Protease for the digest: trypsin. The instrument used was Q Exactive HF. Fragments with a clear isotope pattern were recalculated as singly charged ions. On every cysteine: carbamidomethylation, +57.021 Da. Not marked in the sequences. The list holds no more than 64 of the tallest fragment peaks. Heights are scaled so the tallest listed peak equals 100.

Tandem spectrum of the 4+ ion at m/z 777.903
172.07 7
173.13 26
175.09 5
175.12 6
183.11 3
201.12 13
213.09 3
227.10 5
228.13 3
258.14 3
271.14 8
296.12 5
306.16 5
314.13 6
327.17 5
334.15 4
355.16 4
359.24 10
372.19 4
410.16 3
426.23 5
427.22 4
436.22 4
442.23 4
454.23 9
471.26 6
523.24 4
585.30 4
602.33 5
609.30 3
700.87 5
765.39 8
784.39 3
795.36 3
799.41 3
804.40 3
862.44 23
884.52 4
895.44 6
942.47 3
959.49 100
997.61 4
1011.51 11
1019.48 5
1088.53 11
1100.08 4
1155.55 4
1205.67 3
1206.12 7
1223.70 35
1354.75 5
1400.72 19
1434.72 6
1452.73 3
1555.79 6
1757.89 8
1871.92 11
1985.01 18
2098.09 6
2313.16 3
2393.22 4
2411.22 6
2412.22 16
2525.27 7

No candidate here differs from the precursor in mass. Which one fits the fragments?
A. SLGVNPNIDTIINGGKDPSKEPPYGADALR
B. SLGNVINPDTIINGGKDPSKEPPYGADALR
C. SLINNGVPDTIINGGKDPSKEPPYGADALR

Result: B, SLGNVINPDTIINGGKDPSKEPPYGADALR.

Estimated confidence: 99%
Peak labels:
mz,ion
959.49,y9
173.13,a2
862.44,y8
1400.72,y13
1985.01,y19
201.12,b2
1011.51,b10
1871.92,y18
1088.53,y10
359.24,y3
454.23,b5-NH3
765.39,y7
271.14,internal GNV
1757.89,y17
172.07,internal GN
1206.12,y23++
2525.27,y24
175.12,y1
314.13,internal PDT
2098.09,y20
471.26,b5
2411.22,y23
227.10,internal EP
700.87,y13++
602.33,y6
296.12,internal PDT-H2O
1100.08,y21++
355.16,b4-NH3
442.23,internal PSKE
585.30,y6-NH3
372.19,b4
2393.22,y23-H2O
942.47,y9-NH3
804.40,y23+++
258.14,b3
228.13,internal IN
213.09,internal PD
183.11,b2-H2O